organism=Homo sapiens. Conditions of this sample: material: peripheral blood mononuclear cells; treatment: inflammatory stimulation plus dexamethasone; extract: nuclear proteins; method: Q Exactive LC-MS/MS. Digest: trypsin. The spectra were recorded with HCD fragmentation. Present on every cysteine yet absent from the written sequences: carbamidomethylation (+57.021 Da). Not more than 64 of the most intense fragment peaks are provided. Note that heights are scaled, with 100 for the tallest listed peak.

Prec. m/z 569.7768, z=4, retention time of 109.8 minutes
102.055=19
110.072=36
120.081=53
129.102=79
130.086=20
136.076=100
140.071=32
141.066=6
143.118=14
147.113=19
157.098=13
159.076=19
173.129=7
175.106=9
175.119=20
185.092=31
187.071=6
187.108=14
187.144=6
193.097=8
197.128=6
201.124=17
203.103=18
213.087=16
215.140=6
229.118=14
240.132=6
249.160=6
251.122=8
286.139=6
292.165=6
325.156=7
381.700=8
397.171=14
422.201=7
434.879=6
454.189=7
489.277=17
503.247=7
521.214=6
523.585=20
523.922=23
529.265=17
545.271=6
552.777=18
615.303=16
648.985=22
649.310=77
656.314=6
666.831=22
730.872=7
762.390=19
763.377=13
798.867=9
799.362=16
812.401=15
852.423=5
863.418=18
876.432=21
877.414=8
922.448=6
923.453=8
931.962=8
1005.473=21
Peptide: ETTTGYYKDIVENICGREK
Confidence: firm
Modifications: only the fixed ones
Formula: C97H154N26O35S
Error: -0.4 ppm
Bonds covered: 12 of 18
Protein match: Lamina-associated polypeptide 2, isoform alpha (TMPO, P42166)
Residues: 316-334
Protein's organism: Homo sapiens
Neutral mass: 2275.078 Da
Order taken from the database: E1-T3, G5-Y6, D9-I10, G16-E18
Peak labels: 102.055 -> a1, 129.102 -> y1-18, 130.086 -> y1-17, 136.076 -> Y immonium, 141.066 -> int TG-18, 147.113 -> y1, 159.076 -> int TG, 201.124 -> int DI-28, 203.103 -> a2, 213.087 -> b2-18, 229.118 -> int DI, 292.165 -> int YK, 325.156 -> y5^2, 381.700 -> y6^2, 489.277 -> y4, 503.247 -> y8^2, 552.777 -> y9^2, 615.303 -> y15^3, 648.985 -> y16^3, 649.310 -> y5, 666.831 -> y11^2, 730.872 -> y12^2, 762.390 -> y6, 812.401 -> y13^2, 876.432 -> y7, 922.448 -> y15^2, 1005.473 -> y8